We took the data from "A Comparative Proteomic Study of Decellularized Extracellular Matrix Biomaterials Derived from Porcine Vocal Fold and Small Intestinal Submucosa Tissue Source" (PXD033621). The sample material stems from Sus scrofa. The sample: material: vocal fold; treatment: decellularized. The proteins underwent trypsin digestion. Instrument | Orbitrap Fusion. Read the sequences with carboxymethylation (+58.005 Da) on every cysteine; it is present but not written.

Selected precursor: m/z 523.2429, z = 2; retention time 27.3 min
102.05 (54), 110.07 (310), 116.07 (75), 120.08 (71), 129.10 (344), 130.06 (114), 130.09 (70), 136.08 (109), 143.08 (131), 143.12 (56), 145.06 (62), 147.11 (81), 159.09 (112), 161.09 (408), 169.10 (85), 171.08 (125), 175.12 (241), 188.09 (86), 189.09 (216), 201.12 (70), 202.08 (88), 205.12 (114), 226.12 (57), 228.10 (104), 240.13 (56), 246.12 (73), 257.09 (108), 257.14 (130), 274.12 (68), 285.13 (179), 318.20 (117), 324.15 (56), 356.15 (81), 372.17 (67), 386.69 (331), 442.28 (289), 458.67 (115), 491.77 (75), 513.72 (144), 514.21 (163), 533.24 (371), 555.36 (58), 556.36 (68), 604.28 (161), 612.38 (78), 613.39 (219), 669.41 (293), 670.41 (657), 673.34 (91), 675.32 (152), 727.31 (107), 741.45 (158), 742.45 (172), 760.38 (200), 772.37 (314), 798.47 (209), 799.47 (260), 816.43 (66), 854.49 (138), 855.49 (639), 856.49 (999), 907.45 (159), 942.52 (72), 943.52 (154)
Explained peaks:
  533.24 y4
  129.10 y1-H2O
  386.69 y7++
  772.37 y7
  604.28 y5
  675.32 y6
  159.09 W immonium
  147.11 y1
  246.12 a2
  130.09 y1-NH3
  274.12 b2
Likeliest peptide: WSPAAPQCK
Estimated probability: 99%
Modified residues: only the fixed ones
Formula: C46H68N12O14S
Precursor error: +1.3 ppm
Explained intensity: 19%
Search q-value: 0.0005
Precursor neutral mass: 1044.471 Da
Residues the ladder does not order: W1-S2, P6-C8
Likely interfering peptide: TSGGAGGLGPLR (2+, m/z 521.78): y1 175.12, b2 189.09, y4 442.28, y5 555.36, y6 612.38, y7 669.41, y10 854.49